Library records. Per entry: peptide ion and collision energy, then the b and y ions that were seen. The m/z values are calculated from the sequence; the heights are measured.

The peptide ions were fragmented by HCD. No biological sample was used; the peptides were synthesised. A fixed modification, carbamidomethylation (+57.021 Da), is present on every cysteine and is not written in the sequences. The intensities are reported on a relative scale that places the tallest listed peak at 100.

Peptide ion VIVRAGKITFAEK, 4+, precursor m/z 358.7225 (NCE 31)
picco 147.113: 89 "y1" | picco 213.160: 20 "b2" | picco 247.634: 2 "y4^2" | picco 276.155: 36 "y2" | picco 298.158: 5 "y5^2" | picco 347.193: 69 "y3" |
picco 407.243: 30 "y11^3" | picco 444.938: 32 "y12^3" | picco 482.777: 1 "y9^2" | picco 494.261: 76 "y4" | picco 560.827: 11 "y10^2" | picco 595.309: 100 "y5" |
picco 610.362: 29 "y11^2" | picco 708.393: 13 "y6" | picco 724.483: 1 "b7"

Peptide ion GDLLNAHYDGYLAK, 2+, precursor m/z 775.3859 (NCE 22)
picco 147.113: 9 "y1" | picco 218.150: 14 "y2" | picco 286.140: 17 "b3" | picco 331.234: 7 "y3" | picco 399.224: 6 "b4" | picco 483.738: 2 "y8^2" |
picco 494.297: 2 "y4" | picco 513.267: 3 "b5" | picco 551.319: 15 "y5" | picco 576.278: 19 "y10^2" | picco 584.304: 9 "b6" | picco 610.273: 2 "b11^2" |
picco 632.820: 17 "y11^2" | picco 666.346: 7 "y6" | picco 666.815: 5 "b12^2" | picco 689.362: 100 "y12^2" | picco 702.333: 2 "b13^2" | picco 721.363: 13 "b7" |
picco 746.875: 5 "y13^2" | picco 829.409: 18 "y7" | picco 884.426: 6 "b8" | picco 966.468: 26 "y8" | picco 999.453: 10 "b9" | picco 1037.505: 15 "y9" |
picco 1056.474: 1 "b10" | picco 1151.548: 24 "y10" | picco 1219.538: 11 "b11" | picco 1264.632: 3 "y11" | picco 1332.622: 14 "b12" | picco 1403.659: 14 "b13"

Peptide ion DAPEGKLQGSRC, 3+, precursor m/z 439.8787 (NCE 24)
picco 187.071: 15 "b2" | picco 453.235: 23 "y8^2" | picco 479.203: 8 "y4" | picco 517.756: 27 "y9^2" | picco 566.282: 100 "y10^2"

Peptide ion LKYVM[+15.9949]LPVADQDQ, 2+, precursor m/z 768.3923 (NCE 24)
picco 147.076: 100 "y1" | picco 242.186: 13 "b2" | picco 262.103: 56 "y2" | picco 390.162: 18 "y3" | picco 405.250: 4 "b3" | picco 504.318: 9 "b4" |
picco 505.189: 15 "y4" | picco 516.302: 3 "b9^2" | picco 573.815: 6 "b10^2" | picco 576.226: 28 "y5" | picco 637.844: 4 "b11^2" | picco 651.353: 26 "b5" |
picco 675.294: 3 "y6" | picco 695.358: 28 "b12^2" | picco 764.438: 90 "b6" | picco 772.347: 85 "y7" | picco 861.490: 4 "b7" | picco 885.431: 17 "y8" |
picco 960.559: 53 "b8" | picco 1031.596: 38 "b9" | picco 1146.623: 31 "b10" | picco 1274.681: 33 "b11" | picco 1294.598: 7 "y11" | picco 1389.708: 40 "b12"

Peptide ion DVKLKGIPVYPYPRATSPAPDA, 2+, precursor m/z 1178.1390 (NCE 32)
picco 215.103: 6 "b2" | picco 302.135: 24 "y3" | picco 343.198: 28 "b3" | picco 456.282: 90 "b4" | picco 470.225: 6 "y5" | picco 557.257: 5 "y6" |
picco 584.377: 18 "b5" | picco 641.398: 45 "b6" | picco 754.482: 100 "b7" | picco 851.535: 2 "b8" | picco 943.530: 4 "b17^2" | picco 950.502: 11 "y18^2" |
picco 982.495: 10 "y10" | picco 1007.044: 5 "y19^2" | picco 1027.575: 11 "b19^2" | picco 1071.091: 6 "y20^2" | picco 1113.667: 15 "b10" | picco 1120.625: 7 "y21^2" |
picco 1133.615: 12 "b21^2" | picco 1145.559: 6 "y11" | picco 1242.611: 44 "y12" | picco 1405.675: 11 "y13" | picco 1504.743: 5 "y14" | picco 1601.796: 48 "y15"

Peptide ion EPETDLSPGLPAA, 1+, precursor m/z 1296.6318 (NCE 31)
picco 227.103: 7 "b2" | picco 258.145: 100 "y3" | picco 371.229: 7 "y4" | picco 525.303: 92 "y6" | picco 612.335: 16 "y7" | picco 685.304: 13 "b6" |
picco 772.336: 24 "b7" | picco 926.410: 9 "b9" | picco 1039.494: 20 "b10"

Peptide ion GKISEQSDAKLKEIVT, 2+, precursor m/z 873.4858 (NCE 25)
picco 186.124: 9 "b2" | picco 219.134: 3 "y2" | picco 299.208: 8 "b3" | picco 386.240: 3 "b4" | picco 461.261: 2 "y4" | picco 515.282: 5 "b5" |
picco 589.356: 5 "y5" | picco 643.341: 7 "b6" | picco 702.440: 2 "y6" | picco 707.880: 13 "b13^2" | picco 724.386: 2 "y13^2" | picco 730.373: 2 "b7" |
picco 764.422: 52 "b14^2" | picco 780.928: 5 "y14^2" | picco 813.957: 100 "b15^2" | picco 845.400: 7 "b8" | picco 901.572: 3 "y8" | picco 916.437: 2 "b9" |
picco 1044.532: 2 "b10" | picco 1103.631: 3 "y10" | picco 1157.616: 3 "b11" | picco 1231.689: 2 "y11" | picco 1285.711: 2 "b12" | picco 1414.754: 1 "b13" |
picco 1447.764: 3 "y13"

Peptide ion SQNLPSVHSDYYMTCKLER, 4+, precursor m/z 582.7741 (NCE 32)
picco 175.119: 16 "y1" | picco 216.098: 75 "b2" | picco 304.162: 5 "y2" | picco 330.141: 22 "b3" | picco 353.189: 5 "y5^2" | picco 403.713: 11 "y6^2" |
picco 417.246: 13 "y3" | picco 443.225: 6 "b4" | picco 469.233: 7 "y7^2" | picco 534.906: 13 "y12^3" | picco 545.341: 13 "y4" | picco 550.765: 5 "y8^2" |
picco 567.929: 5 "y13^3" | picco 596.940: 12 "y14^3" | picco 629.291: 100 "y15^3" | picco 632.297: 11 "y9^2" | picco 666.985: 10 "y16^3" | picco 689.810: 7 "y10^2" |
picco 705.371: 22 "y5" | picco 733.326: 27 "y11^2" | picco 801.856: 40 "y12^2" | picco 806.419: 29 "y6" | picco 851.390: 11 "y13^2" | picco 894.906: 13 "y14^2" |
picco 937.459: 19 "y7" | picco 943.432: 73 "y15^2" | picco 1100.523: 7 "y8" | picco 1263.586: 4 "y9" | picco 1378.613: 4 "y10" | picco 1465.645: 7 "y11"